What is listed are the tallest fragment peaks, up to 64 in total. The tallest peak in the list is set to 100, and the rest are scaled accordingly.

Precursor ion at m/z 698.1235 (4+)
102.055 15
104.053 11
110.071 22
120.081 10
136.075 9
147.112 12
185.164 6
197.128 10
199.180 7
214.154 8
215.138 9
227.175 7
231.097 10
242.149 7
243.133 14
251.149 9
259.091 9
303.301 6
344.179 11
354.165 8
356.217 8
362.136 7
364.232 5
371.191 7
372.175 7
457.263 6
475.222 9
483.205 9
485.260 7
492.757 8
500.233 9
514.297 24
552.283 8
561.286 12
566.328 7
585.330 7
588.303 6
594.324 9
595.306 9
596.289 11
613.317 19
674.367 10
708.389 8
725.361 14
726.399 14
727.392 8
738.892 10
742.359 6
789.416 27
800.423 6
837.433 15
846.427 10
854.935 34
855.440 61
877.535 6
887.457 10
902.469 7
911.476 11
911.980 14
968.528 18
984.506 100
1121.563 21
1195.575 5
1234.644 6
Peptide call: QIEELLELLMTEILHPSSQAPNGVK, probability 99%
Bond coverage: 19 of 24; From protein: Ribosomal RNA processing protein 1 homolog A (RRP1, P56182); Species: Homo sapiens; Precursor neutral mass: 2788.465 Da; Order not shown by the fragments: Q1-I2, S18-Q19, P21-V24
Peak labels: y10 984.506, b7 855.440, y16 2+ 854.935, y15 2+ 789.416, y5 514.297, imm. H 110.071, y11 1121.563, b5 613.317, b8 968.528, imm. E 102.055, b7-H2O 837.433, b6 726.399, y17 2+ isotope 911.980, int. IE 243.133, y11 2+ 561.286, y1 147.112, b5-NH3 596.289, imm. M 104.053, int. TEI 344.179, y17 2+ 911.476, y16-NH3 2+ 846.427, y9 887.457, y14 2+ 738.892, y13 2+ 674.367, int. TE 231.097, int. LH 251.149, int. EE 259.091, b5-H2O 595.306, int. IE-CO 215.138, int. LMTE 475.222, b4-NH3 483.205, b4 500.233, y10 2+ 492.757, y11-H2O 2+ 552.283, a2 214.154, b6-H2O 708.389, b3-NH3 354.165, int. ELL 356.217, int. IEE 372.175, b3 371.191, int. LL-CO 199.180, int. IEEL 485.260, int. MTE 362.136, y6 585.330, int. LL 227.175, b2 242.149, y17-H2O 2+ 902.469, y8 800.423, y12 1234.644, int. TEIL 457.263, int. ILH 364.232

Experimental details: Sampled organism(s): Homo sapiens. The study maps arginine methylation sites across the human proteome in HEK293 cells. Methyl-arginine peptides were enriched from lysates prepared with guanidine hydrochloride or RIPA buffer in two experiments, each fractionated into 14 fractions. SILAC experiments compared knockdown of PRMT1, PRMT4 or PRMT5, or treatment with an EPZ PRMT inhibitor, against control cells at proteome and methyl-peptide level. Conditions of this sample: strain: HEK293; material: cells; extract: total proteome; method: SILAC labelling; fraction: 05. Digestion was done with trypsin. Fragmented using HCD.